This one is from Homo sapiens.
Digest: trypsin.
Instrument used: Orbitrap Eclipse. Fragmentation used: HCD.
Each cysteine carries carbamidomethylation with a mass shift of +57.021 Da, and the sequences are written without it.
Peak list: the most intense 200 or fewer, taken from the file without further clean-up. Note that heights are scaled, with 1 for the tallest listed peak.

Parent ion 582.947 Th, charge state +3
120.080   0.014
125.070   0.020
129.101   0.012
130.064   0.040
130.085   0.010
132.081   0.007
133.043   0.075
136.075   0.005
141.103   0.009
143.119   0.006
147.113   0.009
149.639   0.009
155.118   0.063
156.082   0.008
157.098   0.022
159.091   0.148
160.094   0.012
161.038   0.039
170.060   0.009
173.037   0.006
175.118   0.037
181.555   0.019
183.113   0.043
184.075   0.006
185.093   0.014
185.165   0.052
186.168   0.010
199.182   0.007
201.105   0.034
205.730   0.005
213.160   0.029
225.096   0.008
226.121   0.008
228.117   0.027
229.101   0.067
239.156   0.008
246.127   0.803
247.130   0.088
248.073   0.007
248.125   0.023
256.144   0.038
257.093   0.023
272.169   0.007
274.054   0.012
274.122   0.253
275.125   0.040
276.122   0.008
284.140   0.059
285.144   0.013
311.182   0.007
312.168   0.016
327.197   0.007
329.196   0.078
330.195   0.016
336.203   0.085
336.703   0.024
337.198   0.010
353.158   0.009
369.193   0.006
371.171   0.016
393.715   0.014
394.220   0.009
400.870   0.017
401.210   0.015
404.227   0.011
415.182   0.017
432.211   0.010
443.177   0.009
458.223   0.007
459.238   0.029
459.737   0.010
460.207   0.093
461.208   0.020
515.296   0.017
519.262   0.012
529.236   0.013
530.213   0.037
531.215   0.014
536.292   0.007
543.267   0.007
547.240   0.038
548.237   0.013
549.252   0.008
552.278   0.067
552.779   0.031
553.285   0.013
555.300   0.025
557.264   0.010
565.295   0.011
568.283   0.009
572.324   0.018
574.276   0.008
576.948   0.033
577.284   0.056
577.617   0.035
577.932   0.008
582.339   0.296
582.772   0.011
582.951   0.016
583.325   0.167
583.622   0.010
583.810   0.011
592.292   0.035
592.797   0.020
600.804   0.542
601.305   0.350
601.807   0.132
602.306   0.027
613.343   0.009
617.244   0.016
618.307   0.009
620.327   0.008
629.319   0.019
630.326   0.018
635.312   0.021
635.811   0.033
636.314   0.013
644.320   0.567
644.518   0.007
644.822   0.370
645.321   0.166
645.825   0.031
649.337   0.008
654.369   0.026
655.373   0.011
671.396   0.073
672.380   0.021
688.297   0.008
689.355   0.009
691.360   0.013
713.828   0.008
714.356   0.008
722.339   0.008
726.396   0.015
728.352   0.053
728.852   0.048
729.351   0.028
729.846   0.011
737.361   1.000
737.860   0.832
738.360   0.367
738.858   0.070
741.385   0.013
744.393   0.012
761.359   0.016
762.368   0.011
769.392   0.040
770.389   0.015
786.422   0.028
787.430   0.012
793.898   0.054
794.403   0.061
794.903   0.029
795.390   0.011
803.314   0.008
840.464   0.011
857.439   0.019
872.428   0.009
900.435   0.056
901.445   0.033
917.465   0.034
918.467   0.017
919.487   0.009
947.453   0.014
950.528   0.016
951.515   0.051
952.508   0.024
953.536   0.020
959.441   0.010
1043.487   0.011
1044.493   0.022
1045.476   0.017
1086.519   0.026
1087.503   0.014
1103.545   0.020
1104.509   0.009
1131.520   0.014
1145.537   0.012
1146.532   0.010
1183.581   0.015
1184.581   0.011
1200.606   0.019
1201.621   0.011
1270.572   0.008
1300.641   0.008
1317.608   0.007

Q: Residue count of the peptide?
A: 14 amino acid residues.

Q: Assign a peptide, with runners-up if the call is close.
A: CLWSPWMDVSRPGR, secure, 99%

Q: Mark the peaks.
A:
ion	m/z
y12 2+	737.361
y12 2+ isotope	737.860
a2	246.127
y11 2+	644.320
y10 2+	600.804
y11 2+ isotope	644.822
y12 2+ 2nd isotope	738.360
y10 2+ isotope	601.305
b2	274.122
y11 2+ 2nd isotope	645.321
W immonium	159.091
y10 2+ 2nd isotope	601.807
b3	460.207
a2 isotope	247.130
y6 2+	336.203
y3	329.196
a1	133.043
y6	671.396
y12 2+ 3rd isotope	738.858
y9 2+	552.278
y13 2+ isotope	794.403
int PW	284.140
y8-NH3	900.435
parent-NH3 3+	577.284
y13 2+	793.898
y12-H2O 2+	728.352
y12-H2O 2+ isotope	728.852
y7-NH3	769.392
b2 isotope	275.125
int PW-CO	256.144
b4	547.240
y1	175.118
int PWMD	530.213
y10-NH3 2+	592.292
parent-NH3 3+ isotope	577.617
y8	917.465
y11-NH3 2+	635.811
parent-H2O 3+	576.948
y8-NH3 isotope	901.445
y9 2+ isotope	552.779
y11 2+ 3rd isotope	645.825
y13 2+ 2nd isotope	794.903
y8 2+	459.238
y7	786.422
y12-H2O 2+ 2nd isotope	729.351
y10 2+ 3rd isotope	602.306
y6-NH3	654.369
y9-NH3	1086.519
y5-NH3	555.300
y6 2+ isotope	336.703
int SP-CO	157.098
y11-H2O 2+	635.312
b3 isotope	461.208
y10-NH3 2+ isotope	592.797
y9	1103.545
y10	1200.606
y5	572.324
int PWM	415.182
y8 isotope	918.467
int WSP	371.171
parent 3+	582.951
y3-NH3	312.168
y7-NH3 isotope	770.389
y10-NH3	1183.581
int PWMD isotope	531.215
y7 2+	393.715
int SP	185.093
y11-NH3 2+ isotope	636.314
y9 2+ 2nd isotope	553.285
int PW isotope	285.144
y7 isotope	787.430
W immonium isotope	160.094
y10-NH3 isotope	1184.581
y12-H2O 2+ 3rd isotope	729.846
y6-NH3 isotope	655.373
y8 2+ isotope	459.737
a3	432.211
y7 2+ isotope	394.220
y9-H2O 2+	543.267
y6-H2O 2+	327.197
y3-H2O	311.182

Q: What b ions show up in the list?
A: b2, b3 and b4.

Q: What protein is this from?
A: Mucin-5AC (MUC5AC, P98088), residues 1387 to 1400.